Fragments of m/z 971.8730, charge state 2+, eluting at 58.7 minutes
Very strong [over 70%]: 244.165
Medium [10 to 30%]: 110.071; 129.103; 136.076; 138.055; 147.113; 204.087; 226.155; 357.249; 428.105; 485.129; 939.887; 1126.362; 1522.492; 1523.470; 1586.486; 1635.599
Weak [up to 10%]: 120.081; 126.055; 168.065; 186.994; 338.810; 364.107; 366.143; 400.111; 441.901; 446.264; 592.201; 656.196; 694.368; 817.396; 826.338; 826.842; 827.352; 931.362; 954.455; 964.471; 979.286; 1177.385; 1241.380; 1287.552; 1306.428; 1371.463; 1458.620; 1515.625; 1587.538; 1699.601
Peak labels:
110.071  imm H
120.081  imm F
129.103  y1-18
136.076  imm Y
147.113  y1
226.155  y2-18
244.165  y2
357.249  y3
364.107  b3-64
400.111  a3
428.105  b3
485.129  b4
656.196  b6
817.396  y7
826.842  y14^2+
964.471  y8
979.286  b8
1126.362  b9
1177.385  b10-64
1241.380  b10
1287.552  y10
1306.428  b11-64
1458.620  y12
1515.625  y13
1522.492  b13-64
1586.486  b13
1699.601  b14
Ranked matches:
  C[Pyro-carbamidomethyl]M[Oxidation]HGGNC[Carbamidomethyl]YFDETDLPK - very likely
Calculated monoisotopic mass: 1941.7332 Da; Protein match: Low-density lipoprotein receptor-related protein 2 (LRP2, P98164); Organism: Homo sapiens; Order taken from the database: C1-M2, G5-N6, C7-Y8, E11-D13

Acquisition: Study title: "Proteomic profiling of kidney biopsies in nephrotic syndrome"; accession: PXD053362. Source species: Homo sapiens. Kidney biopsies from children and adults with idiopathic nephrotic syndrome, classified as minimal change disease or focal segmental glomerulosclerosis across three age groups, were laser-microdissected into glomeruli and tubulointerstitium and analysed by label-free proteomics. The aim was to find proteomic patterns related to histological pattern and age. Experimental condition: material: laser-microdissected kidney biopsy tissue (FFPE); clinical group: idiopathic nephrotic syndrome. Digestion: trypsin. Run on Orbitrap Exploris 480, fragmented with HCD.